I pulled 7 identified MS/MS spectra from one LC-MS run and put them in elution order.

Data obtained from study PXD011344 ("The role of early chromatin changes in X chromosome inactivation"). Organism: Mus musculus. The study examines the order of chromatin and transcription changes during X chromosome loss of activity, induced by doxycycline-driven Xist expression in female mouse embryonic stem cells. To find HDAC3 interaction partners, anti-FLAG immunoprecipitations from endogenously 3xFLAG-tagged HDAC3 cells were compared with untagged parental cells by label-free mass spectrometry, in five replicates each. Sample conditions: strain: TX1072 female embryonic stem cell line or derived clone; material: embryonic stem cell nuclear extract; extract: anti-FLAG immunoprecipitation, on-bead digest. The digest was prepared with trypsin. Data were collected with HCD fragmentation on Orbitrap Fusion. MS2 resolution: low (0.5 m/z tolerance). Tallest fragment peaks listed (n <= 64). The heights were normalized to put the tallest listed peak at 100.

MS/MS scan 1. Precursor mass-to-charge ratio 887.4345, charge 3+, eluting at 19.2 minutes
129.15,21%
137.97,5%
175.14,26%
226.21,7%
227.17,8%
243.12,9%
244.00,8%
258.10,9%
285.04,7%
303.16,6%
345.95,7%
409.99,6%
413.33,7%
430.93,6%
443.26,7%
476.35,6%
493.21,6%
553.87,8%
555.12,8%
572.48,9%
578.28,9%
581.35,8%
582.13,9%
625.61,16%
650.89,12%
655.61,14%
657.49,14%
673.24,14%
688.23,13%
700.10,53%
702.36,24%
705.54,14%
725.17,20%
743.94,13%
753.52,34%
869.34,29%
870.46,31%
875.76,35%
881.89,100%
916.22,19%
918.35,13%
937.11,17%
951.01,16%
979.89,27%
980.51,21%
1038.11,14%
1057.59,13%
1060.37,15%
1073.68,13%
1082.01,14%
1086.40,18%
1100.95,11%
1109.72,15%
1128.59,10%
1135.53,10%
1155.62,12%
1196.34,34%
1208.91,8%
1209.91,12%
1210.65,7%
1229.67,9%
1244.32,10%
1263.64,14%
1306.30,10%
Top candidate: LRGYPDETNSESRPPQQSCVLQR [0.90]
Measured neutral mass: 2659.282 Da
Residues the ladder does not order: L1-R2, G3-Y4, P5-D6, E7-E11, S12-R13, P14-Q17, S18-C19, V20-L21
Labelled peaks: precursor-H2O+++ 881.89, y(12)++ 700.10, b(13)++ 753.52, y(21)++ 1196.34, y(17)++ 979.89, y(1)+ 175.14, b(6)+ 702.36, y(19)++ 1086.40, y(6)+ 705.54, b(19)++ 1073.68, y(10)+ 1155.62, y(10)++ 578.28, y(2)+ 303.16

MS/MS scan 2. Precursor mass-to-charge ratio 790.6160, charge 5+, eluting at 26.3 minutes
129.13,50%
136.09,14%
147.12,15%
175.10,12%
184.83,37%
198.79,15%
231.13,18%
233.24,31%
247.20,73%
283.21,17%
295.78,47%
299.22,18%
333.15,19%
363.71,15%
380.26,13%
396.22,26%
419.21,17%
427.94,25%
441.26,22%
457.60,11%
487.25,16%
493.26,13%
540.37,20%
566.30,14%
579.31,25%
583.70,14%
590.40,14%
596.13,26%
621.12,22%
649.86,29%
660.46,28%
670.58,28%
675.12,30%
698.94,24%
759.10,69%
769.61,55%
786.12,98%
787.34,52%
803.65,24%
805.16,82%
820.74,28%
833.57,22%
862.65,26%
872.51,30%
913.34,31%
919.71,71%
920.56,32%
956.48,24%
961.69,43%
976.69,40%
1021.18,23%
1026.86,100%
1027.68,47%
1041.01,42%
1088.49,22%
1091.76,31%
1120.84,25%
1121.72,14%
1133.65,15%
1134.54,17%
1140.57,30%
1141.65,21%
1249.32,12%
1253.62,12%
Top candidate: ARAPPPPGKPAAQNVHSEQKLPHDATLGSQQSLVYMK [0.90]
Measured neutral mass: 3948.044 Da
Residues the ladder does not order: A1-A3, P7-K9, P10-V15, H16-T26, S29-L33, Y35-M36
Labelled peaks: y(28)+++ 1026.86, b(5)++ 247.20, y(1)-H2O+ 129.13, b(6)++ 295.78, y(10)+ 1140.57, b(9)+ 872.51, b(4)+ 396.22, y(31)+++ 1120.84, b(28)+++ 956.48, b(21)++ or y(30)+++ 1088.49, y(3)+ 441.26, y(10)+ isotope 1141.65, y(4)+ 540.37, b(3)+ 299.22, y(1)+ 147.12, b(4)++ 198.79, b(6)+ 590.40, imm Y 136.09, b(5)+ 493.26, y(11)+ 1253.62, y(22)++ 1249.32

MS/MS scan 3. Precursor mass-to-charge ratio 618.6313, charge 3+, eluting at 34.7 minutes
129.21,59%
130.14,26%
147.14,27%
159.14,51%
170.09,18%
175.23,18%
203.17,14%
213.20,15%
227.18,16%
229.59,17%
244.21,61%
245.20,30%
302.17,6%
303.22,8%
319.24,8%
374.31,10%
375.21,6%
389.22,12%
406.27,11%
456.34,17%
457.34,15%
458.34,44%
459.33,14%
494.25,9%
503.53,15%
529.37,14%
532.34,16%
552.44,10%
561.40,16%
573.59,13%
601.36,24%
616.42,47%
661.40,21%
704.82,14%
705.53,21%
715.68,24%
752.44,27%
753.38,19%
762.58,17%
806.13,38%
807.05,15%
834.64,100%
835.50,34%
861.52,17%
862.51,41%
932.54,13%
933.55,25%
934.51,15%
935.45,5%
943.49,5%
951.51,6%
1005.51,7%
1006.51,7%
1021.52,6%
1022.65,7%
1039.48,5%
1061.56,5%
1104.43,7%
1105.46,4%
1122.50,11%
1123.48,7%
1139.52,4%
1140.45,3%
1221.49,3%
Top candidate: WGSDFDRSSTVSAPVSR [0.99]
Measured neutral mass: 1852.872 Da
Residues the ladder does not order: F5-S8, S9-T10, P14-S16
Labelled peaks: y(16)++ 834.64, b(2)+ 244.21, imm W 159.14, y(6)+ 616.42, y(4)+ 458.34, y(15)++ 806.13, y(1)+ 175.23, y(14)++ 762.58, b(10)-H2O++ 561.40, y(5)+ 529.37, y(13)++ 704.82, y(4)+ isotope 459.33, b(10)-NH3+ 1122.50, a(3)+ 303.22, b(10)-NH3+ isotope 1123.48, b(8)+ 951.51, b(9)-NH3+ 1021.52, b(10)+ 1139.52, b(10)+ isotope 1140.45

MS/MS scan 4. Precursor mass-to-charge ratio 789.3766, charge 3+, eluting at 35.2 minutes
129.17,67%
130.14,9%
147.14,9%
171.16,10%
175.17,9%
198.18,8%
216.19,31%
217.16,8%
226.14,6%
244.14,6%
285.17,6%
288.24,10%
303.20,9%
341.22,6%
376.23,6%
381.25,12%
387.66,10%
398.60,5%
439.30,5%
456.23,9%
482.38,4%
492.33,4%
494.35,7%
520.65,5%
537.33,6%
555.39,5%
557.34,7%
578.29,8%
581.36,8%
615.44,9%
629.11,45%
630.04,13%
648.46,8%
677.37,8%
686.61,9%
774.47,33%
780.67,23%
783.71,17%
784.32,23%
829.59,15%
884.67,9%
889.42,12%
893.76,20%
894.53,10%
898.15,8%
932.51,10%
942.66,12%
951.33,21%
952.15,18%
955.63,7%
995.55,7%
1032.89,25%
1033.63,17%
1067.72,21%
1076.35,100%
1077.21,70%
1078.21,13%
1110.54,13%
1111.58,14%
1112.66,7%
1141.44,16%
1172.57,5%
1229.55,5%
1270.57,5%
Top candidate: SKSYDEGLDDYREDAKLSFK [0.90]
Measured neutral mass: 2365.108 Da
Residues the ladder does not order: S1-K2, E6-D9, Y11-K16, S18-F19
Labelled peaks: y(18)++ 1076.35, y(1)-H2O+ 129.17, y(10)++ 629.11, b(2)+ 216.19, y(17)++ 1032.89, y(16)++ 951.33, y(15)++ 893.76, precursor-H2O+++ 783.71, b(10)+ or b(19)++ 1110.54, y(3)+ 381.25, b(3)+ 303.20, y(11)++ 686.61, y(1)+ 147.14, y(15)-H2O++ 884.67, y(11)-H2O++ 677.37, b(5)+ 581.36, b(2)-H2O+ 198.18, y(4)+ 494.35, b(9)+ 995.55, b(3)-H2O+ 285.17

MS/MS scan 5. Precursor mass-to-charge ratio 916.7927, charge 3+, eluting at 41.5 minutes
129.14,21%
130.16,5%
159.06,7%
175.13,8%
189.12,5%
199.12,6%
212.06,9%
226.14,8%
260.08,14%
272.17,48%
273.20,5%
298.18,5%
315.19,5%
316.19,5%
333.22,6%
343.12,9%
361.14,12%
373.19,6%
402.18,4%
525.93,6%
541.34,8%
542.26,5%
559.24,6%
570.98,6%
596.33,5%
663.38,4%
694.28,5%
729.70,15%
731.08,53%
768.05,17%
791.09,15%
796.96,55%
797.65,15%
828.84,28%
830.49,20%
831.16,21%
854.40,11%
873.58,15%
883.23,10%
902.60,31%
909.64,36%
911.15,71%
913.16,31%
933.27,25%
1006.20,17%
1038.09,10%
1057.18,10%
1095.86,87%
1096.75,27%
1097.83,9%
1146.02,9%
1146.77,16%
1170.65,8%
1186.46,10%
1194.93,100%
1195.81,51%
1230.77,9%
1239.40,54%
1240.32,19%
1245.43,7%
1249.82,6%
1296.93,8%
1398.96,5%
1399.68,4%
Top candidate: MGATPTPFKSTGDITAAGVTEASREPR [0.90]
Measured neutral mass: 2747.356 Da
Residues the ladder does not order: M1-G2, P7-K9, S10-D13, I14-V19, T20-E25
Labelled peaks: y(23)++ 1194.93, y(21)++ 1095.86, precursor-H2O+++ 911.15, y(23)+++ 796.96, b(25)++ 1239.40, y(21)+++ 731.08, y(2)+ 272.17, y(18)++ 909.64, b(19)++ 902.60, y(24)+++ 830.49, y(14)++ 729.70, b(3)+ 260.08, b(4)+ 361.14, y(25)+++ 854.40, y(20)-H2O++ 1038.09, b(4)-H2O+ 343.12, y(22)++ 1146.02, y(1)+ 175.13, b(6)-H2O+ 541.34, y(24)++ 1245.43, a(4)+ 333.22, b(6)+ 559.24, b(2)+ 189.12

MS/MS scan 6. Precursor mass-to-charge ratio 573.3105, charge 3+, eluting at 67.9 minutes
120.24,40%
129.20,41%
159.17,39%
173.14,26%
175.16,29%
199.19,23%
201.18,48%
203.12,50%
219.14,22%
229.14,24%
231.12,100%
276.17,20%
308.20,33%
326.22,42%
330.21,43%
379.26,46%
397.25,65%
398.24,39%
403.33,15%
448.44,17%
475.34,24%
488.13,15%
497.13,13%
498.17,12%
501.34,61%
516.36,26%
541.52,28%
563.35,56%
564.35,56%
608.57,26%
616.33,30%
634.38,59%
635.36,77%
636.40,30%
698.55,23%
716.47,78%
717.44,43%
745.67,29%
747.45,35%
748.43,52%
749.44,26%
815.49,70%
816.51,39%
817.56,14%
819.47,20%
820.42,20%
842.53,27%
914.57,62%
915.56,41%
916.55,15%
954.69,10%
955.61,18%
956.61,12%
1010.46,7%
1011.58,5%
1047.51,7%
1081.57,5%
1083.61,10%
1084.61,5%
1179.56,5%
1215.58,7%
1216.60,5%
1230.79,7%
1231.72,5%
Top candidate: VEQMFQILLDPKEK [0.99]
Measured neutral mass: 1716.910 Da
Residues the ladder does not order: V1-E2, Q3-M4, P11-K12, E13-K14
Labelled peaks: b(5)+ 635.36, y(4)+ 501.34, a(2)+ 201.18, y(1)-H2O+ 129.20, imm F 120.24, y(5)+ 616.33, b(5)+ isotope 636.40, y(12)++ 745.67, y(7)+ 842.53, b(2)+ 229.14, y(2)+ 276.17, y(8)+ 955.61, b(4)+ 488.13, y(8)+ isotope 956.61, y(9)+ 1083.61, y(10)+ 1230.79, y(10)+ isotope 1231.72

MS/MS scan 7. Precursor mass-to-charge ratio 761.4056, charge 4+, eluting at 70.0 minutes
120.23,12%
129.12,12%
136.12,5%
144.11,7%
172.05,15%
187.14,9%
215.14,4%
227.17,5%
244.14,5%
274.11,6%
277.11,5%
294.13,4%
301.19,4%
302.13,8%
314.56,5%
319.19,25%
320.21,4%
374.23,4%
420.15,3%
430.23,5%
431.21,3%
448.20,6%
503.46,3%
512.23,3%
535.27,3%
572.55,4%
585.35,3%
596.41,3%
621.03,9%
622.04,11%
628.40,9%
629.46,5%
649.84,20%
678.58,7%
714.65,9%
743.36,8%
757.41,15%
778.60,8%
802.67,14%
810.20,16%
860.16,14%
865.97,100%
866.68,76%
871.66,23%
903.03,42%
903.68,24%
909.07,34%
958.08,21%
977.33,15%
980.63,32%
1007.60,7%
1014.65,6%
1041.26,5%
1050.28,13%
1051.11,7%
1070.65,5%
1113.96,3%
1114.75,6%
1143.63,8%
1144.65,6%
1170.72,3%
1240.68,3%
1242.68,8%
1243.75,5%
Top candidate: NGFEPASLKEEVGEEAIVELVENGKKVK [0.99]
Measured neutral mass: 3041.593 Da
Residues the ladder does not order: N1-G2, P5-A6, E10-V12, G13-E14, E15-A16, L20-V21, E22-K25, K26-K28
Labelled peaks: y(24)+++ 865.97, y(25)-H2O+++ 903.03, y(25)+++ 909.07, b(3)+ 319.19, y(16)++ 871.66, y(26)+++ 958.08, y(22)+++ 810.20, b(2)+ 172.05, y(7)+ 802.67, y(19)++ 1050.28, imm F 120.23, y(1)-H2O+ 129.12, y(11)++ 622.04, y(14)++ 778.60, y(11)+ or b(23)++ 1242.68, y(10)+ 1143.63, y(20)+++ 743.36, b(3)-NH3+ 302.13, a(2)+ 144.11, y(12)++ 678.58, y(9)+ 1014.65, y(10)+ isotope 1144.65, b(4)+ 448.20, b(4)-H2O+ 430.23, b(3)-H2O+ 301.19, y(10)++ 572.55, y(3)+ 374.23, y(21)++ 1170.72